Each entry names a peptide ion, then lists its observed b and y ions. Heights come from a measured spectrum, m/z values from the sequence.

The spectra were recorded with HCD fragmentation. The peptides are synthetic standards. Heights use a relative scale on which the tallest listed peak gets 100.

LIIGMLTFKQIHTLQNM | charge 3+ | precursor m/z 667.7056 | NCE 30
(150.06 24) <y1>
(227.18 100) <b2>
(264.10 23) <y2>
(392.16 14) <y3>
(397.28 8) <b4>
(505.24 5) <y4>
(528.32 6) <b5>
(630.33 4) <y10++>
(698.41 6) <b12++>
(737.40 8) <y12++>
(743.35 20) <y6>
(748.94 6) <b13++>
(831.43 22) <y14++>
(856.43 7) <y7>
(869.51 16) <b15++>
(887.97 58) <y15++>
(926.53 9) <b16++>
(944.51 5) <y16++>
(984.49 7) <y8>
(1112.59 14) <y9>
(1259.66 10) <y10>

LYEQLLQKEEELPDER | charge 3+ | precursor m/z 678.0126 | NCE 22
(175.12 1) <y1>
(258.62 14) <y4++>
(277.15 22) <b2>
(304.16 19) <y2>
(315.17 6) <y5++>
(379.69 1) <y6++>
(406.20 7) <b3>
(419.19 2) <y3>
(444.21 1) <y7++>
(508.79 4) <b8++>
(516.24 100) <y4>
(534.26 7) <b4>
(572.78 13) <y9++>
(573.31 21) <b9++>
(629.33 29) <y5>
(636.81 13) <y10++>
(637.83 33) <b10++>
(647.34 12) <b5>
(693.35 25) <y11++>
(702.36 65) <b11++>
(749.89 15) <y12++>
(758.37 26) <y6>
(758.90 23) <b12++>
(760.42 10) <b6>
(813.92 17) <y13++>
(864.94 1) <b14++>
(878.44 60) <y14++>
(887.41 15) <y7>
(888.48 9) <b7>
(959.97 14) <y15++>
(1144.55 1) <y9>
(1145.62 3) <b9>
(1274.66 3) <b10>
(1403.71 8) <b11>
(1516.79 2) <b12>

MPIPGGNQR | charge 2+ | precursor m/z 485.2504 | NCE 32
(175.12 2) <y1>
(229.10 11) <b2>
(303.18 1) <y2>
(314.66 21) <y6++>
(342.18 28) <b3>
(371.20 1) <y7++>
(417.22 1) <y3>
(419.73 1) <y8++>
(439.24 1) <b4>
(474.24 1) <y4>
(531.26 7) <y5>
(628.32 100) <y6>
(741.40 9) <y7>
(838.45 9) <y8>

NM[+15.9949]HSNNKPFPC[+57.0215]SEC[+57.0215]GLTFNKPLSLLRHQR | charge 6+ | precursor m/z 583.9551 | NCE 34
(175.12 18) <y1>
(262.09 8) <b2>
(303.18 3) <y2>
(373.90 3) <y9+++>
(395.18 4) <b10+++>
(399.14 3) <b3>
(416.59 1) <y10+++>
(421.68 2) <b7++>
(440.24 8) <y3>
(454.61 4) <y11+++>
(455.27 7) <y7++>
(470.21 6) <b8++>
(486.18 2) <b4>
(503.63 9) <y12+++>
(511.81 5) <y8++>
(537.31 29) <y13+++>
(543.74 26) <b9++>
(560.34 100) <y9++>
(575.01 6) <y14+++>
(592.27 6) <b10++>
(594.02 26) <y15+++>
(596.34 8) <y4>
(600.22 2) <b5>
(624.39 24) <y10++>
(647.36 28) <y16+++>
(672.28 7) <b11++>
(681.41 48) <y11++>
(690.37 4) <y17+++>
(714.26 6) <b6>
(715.80 3) <b12++>
(719.38 5) <y18+++>
(754.94 37) <y12++>
(780.32 3) <b13++>
(805.47 45) <y13++>
(842.36 2) <b7>
(862.01 7) <y14++>
(890.52 12) <y15++>
(970.54 4) <y16++>
(1086.48 3) <b9>
(1119.67 2) <y9>

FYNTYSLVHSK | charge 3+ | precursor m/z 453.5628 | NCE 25
(147.11 4) <y1>
(234.14 16) <y2>
(235.64 3) <y4++>
(292.18 3) <y5++>
(311.14 29) <b2>
(335.70 13) <y6++>
(371.20 37) <y3>
(417.23 11) <y7++>
(425.18 8) <b3>
(467.75 24) <y8++>
(470.27 42) <y4>
(524.77 63) <y9++>
(526.23 23) <b4>
(563.27 12) <b9++>
(583.36 33) <y5>
(606.31 48) <y10++>
(670.39 100) <y6>
(833.45 51) <y7>
(934.50 18) <y8>

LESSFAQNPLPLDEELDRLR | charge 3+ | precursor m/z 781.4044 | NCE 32
(175.12 16) <y1>
(243.13 65) <b2>
(288.20 4) <y2>
(330.17 10) <b3>
(417.20 2) <b4>
(444.30 23) <y3>
(465.75 8) <y7++>
(628.34 30) <y10++>
(684.88 4) <y11++>
(733.40 100) <y12++>
(790.43 47) <y13++>
(801.46 3) <y6>
(854.45 25) <y14++>
(889.97 79) <y15++>
(930.50 24) <y7>
(963.51 39) <y16++>
(1007.02 31) <y17++>
(1050.54 80) <y18++>
(1115.06 13) <y19++>
(1255.66 9) <y10>